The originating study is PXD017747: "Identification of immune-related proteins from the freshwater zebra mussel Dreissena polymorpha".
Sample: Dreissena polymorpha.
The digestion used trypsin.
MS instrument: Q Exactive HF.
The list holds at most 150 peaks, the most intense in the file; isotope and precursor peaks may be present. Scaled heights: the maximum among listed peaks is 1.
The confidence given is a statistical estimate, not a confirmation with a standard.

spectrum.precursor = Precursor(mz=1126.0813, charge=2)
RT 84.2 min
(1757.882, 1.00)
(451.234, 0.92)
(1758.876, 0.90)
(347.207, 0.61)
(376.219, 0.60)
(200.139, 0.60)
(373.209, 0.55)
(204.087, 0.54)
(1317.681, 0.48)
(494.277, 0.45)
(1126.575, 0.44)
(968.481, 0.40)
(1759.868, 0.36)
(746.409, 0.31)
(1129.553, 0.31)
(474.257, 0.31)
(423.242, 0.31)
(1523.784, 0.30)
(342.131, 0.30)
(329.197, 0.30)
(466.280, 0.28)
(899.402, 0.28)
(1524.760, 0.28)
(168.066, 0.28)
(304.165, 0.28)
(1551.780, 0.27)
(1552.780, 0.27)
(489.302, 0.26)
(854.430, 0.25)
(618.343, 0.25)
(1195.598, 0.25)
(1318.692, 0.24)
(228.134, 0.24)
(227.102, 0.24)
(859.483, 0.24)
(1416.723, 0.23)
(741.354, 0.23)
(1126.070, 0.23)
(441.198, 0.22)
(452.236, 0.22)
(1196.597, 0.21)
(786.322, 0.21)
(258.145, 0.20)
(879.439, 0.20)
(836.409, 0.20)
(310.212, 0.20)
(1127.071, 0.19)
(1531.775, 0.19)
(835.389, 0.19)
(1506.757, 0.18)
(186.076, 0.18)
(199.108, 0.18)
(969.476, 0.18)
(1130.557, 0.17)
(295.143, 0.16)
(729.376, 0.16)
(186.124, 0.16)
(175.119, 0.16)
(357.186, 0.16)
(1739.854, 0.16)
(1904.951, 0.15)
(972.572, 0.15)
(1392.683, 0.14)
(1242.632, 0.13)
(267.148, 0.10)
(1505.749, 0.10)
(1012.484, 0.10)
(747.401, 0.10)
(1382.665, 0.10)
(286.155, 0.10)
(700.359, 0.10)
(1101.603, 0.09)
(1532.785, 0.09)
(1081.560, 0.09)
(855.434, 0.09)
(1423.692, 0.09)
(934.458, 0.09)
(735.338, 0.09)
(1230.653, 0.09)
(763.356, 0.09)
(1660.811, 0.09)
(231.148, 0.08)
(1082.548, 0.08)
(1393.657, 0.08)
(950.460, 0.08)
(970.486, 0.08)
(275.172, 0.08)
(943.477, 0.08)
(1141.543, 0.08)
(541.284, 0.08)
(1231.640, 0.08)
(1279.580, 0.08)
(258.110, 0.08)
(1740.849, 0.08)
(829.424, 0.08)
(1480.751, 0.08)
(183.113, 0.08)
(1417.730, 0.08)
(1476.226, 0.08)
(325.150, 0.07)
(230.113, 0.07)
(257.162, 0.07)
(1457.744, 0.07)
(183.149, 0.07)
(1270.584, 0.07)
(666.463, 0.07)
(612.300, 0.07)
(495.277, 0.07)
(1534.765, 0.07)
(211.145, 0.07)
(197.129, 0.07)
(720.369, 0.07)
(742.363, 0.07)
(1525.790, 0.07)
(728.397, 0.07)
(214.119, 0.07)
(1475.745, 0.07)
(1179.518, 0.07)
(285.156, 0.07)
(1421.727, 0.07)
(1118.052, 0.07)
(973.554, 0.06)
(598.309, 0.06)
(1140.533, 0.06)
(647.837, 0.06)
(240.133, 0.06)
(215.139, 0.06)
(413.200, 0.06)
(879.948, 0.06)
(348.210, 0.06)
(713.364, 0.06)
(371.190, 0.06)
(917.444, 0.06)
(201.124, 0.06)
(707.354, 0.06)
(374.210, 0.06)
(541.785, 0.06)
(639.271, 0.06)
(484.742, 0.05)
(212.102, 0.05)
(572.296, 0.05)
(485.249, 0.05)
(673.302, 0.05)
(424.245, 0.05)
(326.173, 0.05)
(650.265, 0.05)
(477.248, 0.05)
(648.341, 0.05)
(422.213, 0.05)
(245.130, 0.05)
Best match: AKFFPEDVSEELIQEITQK - almost certain
Modifications: none
Molecular formula: C102H159N23O34
Monoisotopic mass: 2250.1420 Da
Mass error: +2.7 ppm
Matched intensity: 46%
Cleavages seen: 16 of 18
Fragment assignments: 183.11 -> b2-NH3 | 200.14 -> b2 | 257.16 -> y2-H2O | 258.15 -> y2-NH3 | 275.17 -> y2 | 329.20 -> b3-H2O | 342.13 -> int(PED) | 347.21 -> b3 | 348.21 -> b3+i | 371.19 -> int(IQE) | 376.22 -> y3 | 441.20 -> int(PEDV) | 466.28 -> a4 | 477.25 -> b4-NH3 | 489.30 -> y4 | 494.28 -> b4 | 495.28 -> b4+i | 618.34 -> y5 | 700.36 -> y12-NH3^2 | 720.37 -> b6 | 728.40 -> y6-H2O | 729.38 -> y6-NH3 | 746.41 -> y6 | 835.39 -> b7 | 859.48 -> y7 | 879.44 -> y15^2 | 879.95 -> y15^2+i | 917.44 -> b8-NH3 | 934.46 -> b8 | 972.57 -> y8 | 1081.56 -> y18-H2O^2 | 1101.60 -> y9 | 1126.07 -> precursor^2 | 1126.58 -> precursor^2+i | 1127.07 -> precursor^2+2i | 1230.65 -> y10 | 1279.58 -> b11 | 1317.68 -> y11 | 1318.69 -> y11+i | 1392.68 -> b12 | 1505.75 -> b13 | 1506.76 -> b13+i | 1531.78 -> y13 | 1532.79 -> y13+i | 1660.81 -> y14 | 1739.85 -> y15-H2O | 1740.85 -> y15-H2O+i | 1757.88 -> y15 | 1758.88 -> y15+i | 1759.87 -> y15+2i | 1904.95 -> y16